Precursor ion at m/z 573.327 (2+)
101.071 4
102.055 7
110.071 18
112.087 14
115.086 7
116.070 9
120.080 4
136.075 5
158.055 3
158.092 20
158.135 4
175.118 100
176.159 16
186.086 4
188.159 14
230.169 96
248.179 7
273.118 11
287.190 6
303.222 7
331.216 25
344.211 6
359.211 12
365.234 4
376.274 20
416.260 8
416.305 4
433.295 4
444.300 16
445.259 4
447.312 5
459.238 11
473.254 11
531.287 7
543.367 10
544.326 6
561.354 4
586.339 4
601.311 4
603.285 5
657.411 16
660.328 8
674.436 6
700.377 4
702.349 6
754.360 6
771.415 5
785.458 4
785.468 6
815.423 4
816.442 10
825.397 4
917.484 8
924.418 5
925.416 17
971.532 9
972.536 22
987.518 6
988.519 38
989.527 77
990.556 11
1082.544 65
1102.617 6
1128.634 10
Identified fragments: 112.087 imm. R-NH3, 158.092 y1-NH3, 175.118 y1, 230.169 intact tag, 273.118 y2-NH3, 303.222 a1, 331.216 b1, 416.305 a2, 444.300 b2, 543.367 b3, 603.285 y6, 657.411 b4, 702.349 y7, 785.468 b6, 971.532 b8
Proposed peptide: [TMT6plex]-TLVNAGADR [0.99]
Modifications: a TMT 6/10/11-plex tag on the N-terminus
Theoretical neutral mass: 1144.6403 Da
Explained intensity: 39%
Cleavages seen: 6 of 8
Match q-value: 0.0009
From protein: Uncharacterized protein (NEMVEDRAFT_v1g242041, A7S0R3)
Organism: Nematostella vectensis
Observed mass: 1144.639 Da
Order taken from the database: A5-G6, A7-D8

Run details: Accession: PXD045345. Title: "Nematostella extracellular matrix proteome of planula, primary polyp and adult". The origin of the sample is Nematostella vectensis. Experimental condition: material: decellularized mesoglea (extracellular matrix). Proteolysis: trypsin. The instrument was Q Exactive.